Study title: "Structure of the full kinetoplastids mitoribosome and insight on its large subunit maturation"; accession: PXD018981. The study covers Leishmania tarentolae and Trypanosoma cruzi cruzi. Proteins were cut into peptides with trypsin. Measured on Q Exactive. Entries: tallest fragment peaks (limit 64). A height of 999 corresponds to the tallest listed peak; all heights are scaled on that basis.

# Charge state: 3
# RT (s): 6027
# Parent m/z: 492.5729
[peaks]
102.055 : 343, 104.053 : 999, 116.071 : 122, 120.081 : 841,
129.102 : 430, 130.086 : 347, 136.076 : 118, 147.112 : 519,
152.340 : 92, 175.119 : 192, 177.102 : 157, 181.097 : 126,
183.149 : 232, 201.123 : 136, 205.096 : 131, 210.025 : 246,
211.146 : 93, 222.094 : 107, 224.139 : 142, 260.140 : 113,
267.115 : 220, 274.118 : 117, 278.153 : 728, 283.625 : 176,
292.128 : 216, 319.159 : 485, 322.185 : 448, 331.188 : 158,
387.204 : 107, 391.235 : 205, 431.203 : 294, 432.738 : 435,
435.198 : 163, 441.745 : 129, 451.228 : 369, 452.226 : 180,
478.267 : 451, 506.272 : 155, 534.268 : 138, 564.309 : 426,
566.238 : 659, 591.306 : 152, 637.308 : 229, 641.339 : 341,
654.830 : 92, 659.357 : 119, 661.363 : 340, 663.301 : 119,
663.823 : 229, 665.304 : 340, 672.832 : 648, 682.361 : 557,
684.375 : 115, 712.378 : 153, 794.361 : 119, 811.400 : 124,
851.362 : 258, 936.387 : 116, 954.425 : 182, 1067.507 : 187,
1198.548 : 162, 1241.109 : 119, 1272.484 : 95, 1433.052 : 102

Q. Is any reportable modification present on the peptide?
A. No modification to report.

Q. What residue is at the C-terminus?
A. K (lysine).

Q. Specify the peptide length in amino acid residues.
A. Residue count: 12.

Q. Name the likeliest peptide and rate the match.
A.
1) MYRDVEGFSLMK | 0.99

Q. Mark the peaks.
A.
- 104.053: immonium M
- 120.081: immonium F
- 278.153: y2
- 566.238: b4
- 672.832: y11 2+
- 682.361: y6
- 147.112: y1
- 478.267: y4
- 129.102: y1-H2O
- 130.086: y1-NH3
- 102.055: immonium E
- 665.304: b5
- 851.362: b7
- 637.308: a5
- 663.823: y11-H2O 2+
- 267.115: a2
- 292.128: int GFS
- 391.235: y3
- 283.625: b4 2+
- 435.198: int YRD
- 1198.548: b10
- 177.102: int GF-CO
- 591.306: y10 2+
- 534.268: int YRDV
- 201.123: int SL
- 205.096: int GF
- 811.400: y7
- 794.361: b6
- 136.076: immonium Y
- 274.118: int GFS-H2O
- 260.140: y2-H2O

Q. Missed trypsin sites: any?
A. 1; cleavage was missed after R3.

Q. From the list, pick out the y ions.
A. y1, y2, y3, y4, y6, y7, y10 and y11.

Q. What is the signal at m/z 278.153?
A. m/z 278.153 is assigned as y2, that is, the last 2 residues (MK), charge 1+.

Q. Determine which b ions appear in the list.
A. b4, b5, b6, b7 and b10.